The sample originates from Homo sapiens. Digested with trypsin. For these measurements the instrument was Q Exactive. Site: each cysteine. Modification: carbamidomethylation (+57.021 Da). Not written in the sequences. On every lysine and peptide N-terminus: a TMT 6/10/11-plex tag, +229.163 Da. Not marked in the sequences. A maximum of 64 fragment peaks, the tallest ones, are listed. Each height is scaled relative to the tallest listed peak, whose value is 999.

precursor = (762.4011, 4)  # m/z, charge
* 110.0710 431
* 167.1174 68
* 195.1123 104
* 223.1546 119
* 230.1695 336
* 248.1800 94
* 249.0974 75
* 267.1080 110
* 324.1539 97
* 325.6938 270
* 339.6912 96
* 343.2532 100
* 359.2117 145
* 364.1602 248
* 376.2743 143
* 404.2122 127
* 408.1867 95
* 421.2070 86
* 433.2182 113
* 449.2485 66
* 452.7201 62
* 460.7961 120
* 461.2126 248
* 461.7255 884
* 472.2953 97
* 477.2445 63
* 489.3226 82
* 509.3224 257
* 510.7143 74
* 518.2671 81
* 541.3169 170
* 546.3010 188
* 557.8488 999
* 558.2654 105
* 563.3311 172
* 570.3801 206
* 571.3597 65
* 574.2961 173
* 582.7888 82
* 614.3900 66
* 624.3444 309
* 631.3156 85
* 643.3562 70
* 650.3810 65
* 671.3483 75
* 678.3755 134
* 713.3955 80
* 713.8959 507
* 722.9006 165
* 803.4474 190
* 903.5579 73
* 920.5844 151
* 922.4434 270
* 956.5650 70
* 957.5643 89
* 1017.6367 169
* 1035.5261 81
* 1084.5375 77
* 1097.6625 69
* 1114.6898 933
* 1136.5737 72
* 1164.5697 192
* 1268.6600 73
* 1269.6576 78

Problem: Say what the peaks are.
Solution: 376.2743 y1; 570.3801 y3; 920.5844 y6; 460.7961 y6++; 1017.6367 y7; 509.3224 y7++; 1114.6898 y8; 557.8488 y8++; 614.3900 y9++; 563.3311 y13+++; 359.2117 b1; 472.2953 b2; 510.7143 b6++; 903.5579 y6-NH3; 1097.6625 y8-NH3; 541.3169 b3-H3PO4; 678.3755 b4-H3PO4; 339.6912 b4-H3PO4++; 404.2122 b5-H3PO4++; 922.4434 b6-H3PO4; 461.7255 b6-H3PO4++; 1035.5261 b7-H3PO4; 518.2671 b7-H3PO4++; 1164.5697 b8-H3PO4; 582.7888 b8-H3PO4++; 631.3156 b9-H3PO4++; 167.1174 int(PP-CO); 195.1123 int(PP); 249.0974 int(HE-H2O); 267.1080 int(HE); 324.1539 int(EPP); 364.1602 int(PEH); 421.2070 int(EPPP); 461.2126 int(PPEH); 477.2445 int(PEHI); 558.2654 int(PPPEH); 574.2961 int(PPEHI); 671.3483 int(PPPEHI); 110.0710 immonium H; 230.1695 intact tag

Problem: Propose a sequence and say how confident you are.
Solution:
1) ELS(+79.97)HEDLEPPPEHIPPPPRPPK, 99%

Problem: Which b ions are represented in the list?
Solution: b1, b2 and b6.

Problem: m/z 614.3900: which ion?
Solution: The ion y9++ gives the peak at m/z 614.3900; it corresponds to the last 9 residues (IPPPPRPPK), charge 2+.

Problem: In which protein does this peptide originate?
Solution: Tyrosine-protein phosphatase non-receptor type 1 (PTPN1, P18031), residues 293 to 314.

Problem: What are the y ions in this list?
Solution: y1, y3, y6, y7, y8, y9 and y13.